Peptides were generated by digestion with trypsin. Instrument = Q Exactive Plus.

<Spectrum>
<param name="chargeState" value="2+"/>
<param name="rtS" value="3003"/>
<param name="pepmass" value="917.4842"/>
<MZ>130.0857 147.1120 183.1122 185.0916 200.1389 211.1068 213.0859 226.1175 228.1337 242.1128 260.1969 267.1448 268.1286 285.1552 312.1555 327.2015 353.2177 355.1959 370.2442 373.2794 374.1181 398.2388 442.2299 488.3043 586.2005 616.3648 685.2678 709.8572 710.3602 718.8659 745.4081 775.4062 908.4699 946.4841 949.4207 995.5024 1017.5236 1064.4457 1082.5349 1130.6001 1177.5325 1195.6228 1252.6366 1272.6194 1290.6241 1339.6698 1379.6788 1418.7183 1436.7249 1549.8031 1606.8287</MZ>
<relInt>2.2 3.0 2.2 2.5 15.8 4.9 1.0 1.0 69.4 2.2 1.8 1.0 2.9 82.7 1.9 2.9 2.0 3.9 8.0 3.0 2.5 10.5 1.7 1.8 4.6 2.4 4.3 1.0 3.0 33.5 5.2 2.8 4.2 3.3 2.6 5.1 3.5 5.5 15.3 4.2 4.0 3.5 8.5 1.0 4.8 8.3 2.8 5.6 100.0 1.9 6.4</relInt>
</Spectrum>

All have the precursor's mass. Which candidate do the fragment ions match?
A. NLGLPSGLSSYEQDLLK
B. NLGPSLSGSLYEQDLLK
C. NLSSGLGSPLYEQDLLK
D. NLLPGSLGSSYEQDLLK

Answer: A

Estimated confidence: 99%
Peak labels: 130.0857 [y1-NH3]; 147.1120 [y1]; 185.0916 [int PS]; 200.1389 [a2]; 211.1068 [b2-NH3]; 228.1337 [b2]; 242.1128 [int PSG]; 260.1969 [y2]; 267.1448 [b3-H2O]; 268.1286 [b3-NH3]; 285.1552 [b3]; 355.1959 [int GLPS]; 370.2442 [a4]; 373.2794 [y3]; 398.2388 [b4]; 442.2299 [int PSGLS]; 488.3043 [y4]; 616.3648 [y5]; 709.8572 [y13-H2O^2+]; 718.8659 [y13^2+]; 745.4081 [y6]; 775.4062 [y14^2+]; 908.4699 [y7]; 995.5024 [y8]; 1082.5349 [y9]; 1195.6228 [y10]; 1252.6366 [y11]; 1339.6698 [y12]; 1418.7183 [y13-H2O]; 1436.7249 [y13]; 1549.8031 [y14]; 1606.8287 [y15]